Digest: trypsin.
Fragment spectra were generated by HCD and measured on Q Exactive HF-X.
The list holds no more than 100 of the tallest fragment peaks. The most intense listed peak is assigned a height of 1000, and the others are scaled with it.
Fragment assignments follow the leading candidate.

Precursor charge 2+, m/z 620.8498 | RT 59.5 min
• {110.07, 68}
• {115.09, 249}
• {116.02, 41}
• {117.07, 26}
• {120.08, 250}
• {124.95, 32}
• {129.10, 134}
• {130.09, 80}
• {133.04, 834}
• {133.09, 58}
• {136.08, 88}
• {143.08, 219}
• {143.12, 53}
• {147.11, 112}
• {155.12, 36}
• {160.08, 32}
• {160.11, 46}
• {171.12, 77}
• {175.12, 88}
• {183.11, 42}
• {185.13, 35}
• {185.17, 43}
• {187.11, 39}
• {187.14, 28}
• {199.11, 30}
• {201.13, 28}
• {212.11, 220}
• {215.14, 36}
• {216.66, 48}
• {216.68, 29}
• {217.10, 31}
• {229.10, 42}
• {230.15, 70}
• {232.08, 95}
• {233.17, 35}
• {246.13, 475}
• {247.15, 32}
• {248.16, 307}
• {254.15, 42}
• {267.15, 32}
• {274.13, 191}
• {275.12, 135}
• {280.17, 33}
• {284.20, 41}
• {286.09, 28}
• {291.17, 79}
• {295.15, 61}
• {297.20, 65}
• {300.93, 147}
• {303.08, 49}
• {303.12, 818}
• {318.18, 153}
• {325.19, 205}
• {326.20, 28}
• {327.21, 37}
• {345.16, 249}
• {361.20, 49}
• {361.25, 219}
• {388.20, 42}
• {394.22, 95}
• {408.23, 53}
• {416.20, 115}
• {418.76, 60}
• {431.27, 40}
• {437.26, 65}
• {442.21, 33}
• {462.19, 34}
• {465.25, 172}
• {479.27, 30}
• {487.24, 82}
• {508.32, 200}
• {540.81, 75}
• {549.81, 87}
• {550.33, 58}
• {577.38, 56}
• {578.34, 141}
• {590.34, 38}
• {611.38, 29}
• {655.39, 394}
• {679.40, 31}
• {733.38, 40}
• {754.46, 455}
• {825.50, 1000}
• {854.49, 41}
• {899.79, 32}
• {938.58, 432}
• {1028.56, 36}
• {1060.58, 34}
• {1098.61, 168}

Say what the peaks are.
115.09 [a2] | 120.08 [F immonium] | 129.10 [y1-H2O] | 130.09 [y1-NH3] | 133.04 [C(cam) immonium] | 143.08 [b2] | 143.12 [int(AV-CO)] | 147.11 [y1] | 171.12 [int(AV)] | 185.13 [int(LA)] | 187.14 [int(IT-CO)] | 215.14 [int(IT)] | 230.15 [y2-H2O] | 232.08 [int(AC(+57.02))] | 246.13 [int(C(+57.02)L-CO)] | 247.15 [int(VF)] | 248.16 [y2] | 267.15 [int(FF-CO)] | 274.13 [int(C(+57.02)L)] | 275.12 [a3] | 284.20 [int(LAV)] | 295.15 [int(FF)] | 303.12 [b3] | 318.18 [int(AVF)] | 345.16 [int(AC(+57.02)L)] | 361.25 [y3] | 388.20 [a4] | 394.22 [int(VFF)] | 408.23 [int(FFI)] | 416.20 [b4] | 431.27 [int(LAVF)] | 465.25 [int(AVFF)] | 487.24 [b5] | 508.32 [y4] | 540.81 [y9-H2O^2] | 549.81 [y9^2] | 655.39 [y5] | 733.38 [b7] | 754.46 [y6] | 825.50 [y7] | 938.58 [y8] | 1098.61 [y9]

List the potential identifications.
AAC(+57.02)LAVFFITK
Probability correct: 99%